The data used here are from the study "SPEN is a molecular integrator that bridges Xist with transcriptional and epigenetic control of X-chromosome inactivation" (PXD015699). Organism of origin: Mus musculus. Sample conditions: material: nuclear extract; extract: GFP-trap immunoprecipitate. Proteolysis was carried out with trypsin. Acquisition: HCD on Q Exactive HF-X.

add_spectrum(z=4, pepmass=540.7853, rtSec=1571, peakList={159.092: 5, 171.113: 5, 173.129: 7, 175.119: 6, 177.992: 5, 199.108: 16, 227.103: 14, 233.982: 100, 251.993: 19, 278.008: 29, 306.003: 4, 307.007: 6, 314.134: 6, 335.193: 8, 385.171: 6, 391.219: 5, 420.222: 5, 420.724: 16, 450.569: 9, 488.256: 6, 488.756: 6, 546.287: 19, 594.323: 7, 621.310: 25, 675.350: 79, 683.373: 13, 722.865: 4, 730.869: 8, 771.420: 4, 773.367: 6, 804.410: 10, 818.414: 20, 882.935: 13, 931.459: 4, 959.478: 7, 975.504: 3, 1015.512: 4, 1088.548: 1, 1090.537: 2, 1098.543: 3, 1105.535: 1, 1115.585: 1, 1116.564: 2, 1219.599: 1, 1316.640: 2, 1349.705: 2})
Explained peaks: y3 335.193, y5 546.287, y9 959.478, y10 1115.585, y12 1349.705, y12++ 675.350, y12+++ 450.569, y15++ 818.414, y16++ 882.935, y17++ 931.459, y17+++ 621.310, b2 171.113, b7 683.373, y13-NH3++ 730.869, b6-H2O 594.323, PT internal 199.108, PE internal 227.103, PES internal 314.134, PESA internal 385.171, PHR internal 391.219
Candidate: GIKPESAQPHRPTTNPNTSK
ID confidence: 99%
Mods: none
Monoisotopic mass: 2159.1083 Da
Mass error: +1.7 ppm
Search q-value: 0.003